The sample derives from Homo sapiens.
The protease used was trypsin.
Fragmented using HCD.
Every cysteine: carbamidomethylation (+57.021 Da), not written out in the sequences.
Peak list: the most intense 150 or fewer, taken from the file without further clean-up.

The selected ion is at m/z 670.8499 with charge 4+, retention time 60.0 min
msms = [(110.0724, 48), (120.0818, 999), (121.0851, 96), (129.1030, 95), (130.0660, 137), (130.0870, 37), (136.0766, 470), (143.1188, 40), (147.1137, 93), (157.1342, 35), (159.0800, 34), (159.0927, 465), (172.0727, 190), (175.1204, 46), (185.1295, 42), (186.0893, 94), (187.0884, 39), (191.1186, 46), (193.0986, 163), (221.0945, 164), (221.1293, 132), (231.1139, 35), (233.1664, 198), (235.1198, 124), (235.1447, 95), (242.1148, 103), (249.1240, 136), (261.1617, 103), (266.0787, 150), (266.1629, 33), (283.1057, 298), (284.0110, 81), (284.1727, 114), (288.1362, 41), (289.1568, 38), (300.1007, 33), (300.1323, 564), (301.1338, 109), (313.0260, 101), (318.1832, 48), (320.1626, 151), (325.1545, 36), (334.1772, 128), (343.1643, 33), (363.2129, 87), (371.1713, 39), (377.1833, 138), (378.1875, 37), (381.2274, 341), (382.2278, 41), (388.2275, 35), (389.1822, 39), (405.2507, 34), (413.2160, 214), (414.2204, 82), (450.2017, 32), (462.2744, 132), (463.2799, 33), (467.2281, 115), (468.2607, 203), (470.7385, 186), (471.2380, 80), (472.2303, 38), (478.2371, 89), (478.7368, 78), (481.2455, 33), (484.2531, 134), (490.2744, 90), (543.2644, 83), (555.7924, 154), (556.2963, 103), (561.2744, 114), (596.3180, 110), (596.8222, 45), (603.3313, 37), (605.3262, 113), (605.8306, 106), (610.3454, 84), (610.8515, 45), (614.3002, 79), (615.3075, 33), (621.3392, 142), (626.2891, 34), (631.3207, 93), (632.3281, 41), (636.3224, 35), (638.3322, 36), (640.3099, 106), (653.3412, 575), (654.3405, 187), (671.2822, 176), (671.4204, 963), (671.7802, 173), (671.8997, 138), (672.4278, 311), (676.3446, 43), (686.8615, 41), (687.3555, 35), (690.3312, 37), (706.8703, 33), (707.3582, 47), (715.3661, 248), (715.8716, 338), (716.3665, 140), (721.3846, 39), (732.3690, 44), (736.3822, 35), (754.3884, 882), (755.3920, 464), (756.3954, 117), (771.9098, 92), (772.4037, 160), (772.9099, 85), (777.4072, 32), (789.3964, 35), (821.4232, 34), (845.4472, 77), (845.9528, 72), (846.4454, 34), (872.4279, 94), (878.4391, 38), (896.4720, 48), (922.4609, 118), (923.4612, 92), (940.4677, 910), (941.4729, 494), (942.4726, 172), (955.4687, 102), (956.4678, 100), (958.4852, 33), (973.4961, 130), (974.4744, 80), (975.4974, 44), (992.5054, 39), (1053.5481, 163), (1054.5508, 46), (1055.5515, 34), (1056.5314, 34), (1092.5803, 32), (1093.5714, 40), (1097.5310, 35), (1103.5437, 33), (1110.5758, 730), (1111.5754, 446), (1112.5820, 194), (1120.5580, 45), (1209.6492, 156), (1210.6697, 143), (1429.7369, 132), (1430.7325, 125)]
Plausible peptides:
1) NGQIAFTGTTFIGYVGLWTGQSPHK [high, 99%]
PTMs: none
Share of listed intensity explained: 73%
Backbone bonds with an ion: 22 of 24
Order not fixed by the main ion series: N1-G2
Fragment matches: 147.1137: y1+, 284.1727: y2+, 381.2274: y3+, 191.1186: y3++, 468.2607: y4+, 596.3180: y5+, 653.3412: y6+, 754.3884: y7+, 940.4677: y8+, 470.7385: y8++, 1053.5481: y9+, 1110.5758: y10+, 555.7924: y10++, 1209.6492: y11+, 605.3262: y11++, 686.8615: y12++, 1429.7369: y13+, 715.3661: y13++, 771.9098: y14++, 845.4472: y15++, 172.0727: b2+, 300.1323: b3+, 413.2160: b4+, 484.2531: b5+, 631.3207: b6+, 732.3690: b7+, 789.3964: b8+, 129.1030: y1-H2O+, 130.0870: y1-NH3+, 266.1629: y2-H2O+, 636.3224: y6-NH3+, 736.3822: y7-H2O+, 922.4609: y8-H2O+, 1092.5803: y10-H2O+, 283.1057: b3-NH3+, 467.2281: b5-NH3+, 614.3002: b6-NH3+, 872.4279: b9-H2O+, 974.4744: b10-NH3+, 1120.5580: b11-H2O+, 603.3313: a6+, 157.1342: internal IA-CO, 185.1295: internal IA, 186.0893: internal GQ, 193.0986: internal GY-CO, 221.0945: internal GY, 221.1293: internal FT-CO, 231.1139: internal FT-H2O, 233.1664: internal FI-CO, 235.1198: internal PH, 249.1240: internal FT, 261.1617: internal FI, 288.1362: internal WT, 318.1832: internal FIG, 320.1626: internal AFT, 334.1772: internal IGY, 377.1833: internal AFTG, 481.2455: internal FIGY, 110.0724: imm. H, 120.0818: imm. F, 136.0766: imm. Y, 159.0927: imm. W, 121.0851: imm. F M+1, 301.1338: b3+ M+1, 378.1875: internal AFTG M+1, 382.2278: y3+ M+1, 414.2204: b4+ M+1, 471.2380: y8++ M+1, 556.2963: y10++ M+1, 605.8306: y11++ M+1, 615.3075: b6-NH3+ M+1, 632.3281: b6+ M+1, 654.3405: y6+ M+1, 715.8716: y13++ M+1, 755.3920: y7+ M+1, 756.3954: y7+ M+2, 845.9528: y15++ M+1, 923.4612: y8-H2O+ M+1, 941.4729: y8+ M+1, 942.4726: y8+ M+2, 1054.5508: y9+ M+1, 1055.5515: y9+ M+2, 1111.5754: y10+ M+1, 1112.5820: y10+ M+2, 1430.7325: y13+ M+1